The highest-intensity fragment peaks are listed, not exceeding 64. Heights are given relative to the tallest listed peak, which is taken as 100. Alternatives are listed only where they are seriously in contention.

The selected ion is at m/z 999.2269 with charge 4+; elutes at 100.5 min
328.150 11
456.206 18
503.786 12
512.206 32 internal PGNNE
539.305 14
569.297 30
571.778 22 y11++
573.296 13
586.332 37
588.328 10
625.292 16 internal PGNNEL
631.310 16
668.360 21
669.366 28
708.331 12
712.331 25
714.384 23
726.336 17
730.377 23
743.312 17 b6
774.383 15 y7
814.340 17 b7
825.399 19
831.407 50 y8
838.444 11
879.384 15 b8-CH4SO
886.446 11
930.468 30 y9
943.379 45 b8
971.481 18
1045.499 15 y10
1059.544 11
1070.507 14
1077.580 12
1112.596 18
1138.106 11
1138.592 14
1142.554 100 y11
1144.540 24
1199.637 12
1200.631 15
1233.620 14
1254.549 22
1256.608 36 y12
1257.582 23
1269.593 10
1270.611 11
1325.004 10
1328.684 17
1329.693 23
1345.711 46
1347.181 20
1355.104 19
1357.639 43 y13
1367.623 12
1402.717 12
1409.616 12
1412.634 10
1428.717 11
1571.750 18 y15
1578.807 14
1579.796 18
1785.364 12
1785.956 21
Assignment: VM[+15.9949]YDFAAEPGNNELTVNEGEIITITNPDVGGGWLEGR (confidence 90%)
Chemical formula: C174H265N45O61S
Calculated monoisotopic mass: 3992.8738 Da
Intensity explained: 36%
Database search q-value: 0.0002
Source protein: Sorting nexin-9 (SNX9, Q9Y5X1)
Position in protein: 7-43
Protein's organism: Homo sapiens

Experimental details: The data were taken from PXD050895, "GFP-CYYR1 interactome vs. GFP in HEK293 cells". Sample species: Homo sapiens. The proteins had been digested by trypsin. Instrument: Q Exactive HF-X (fragmentation by HCD).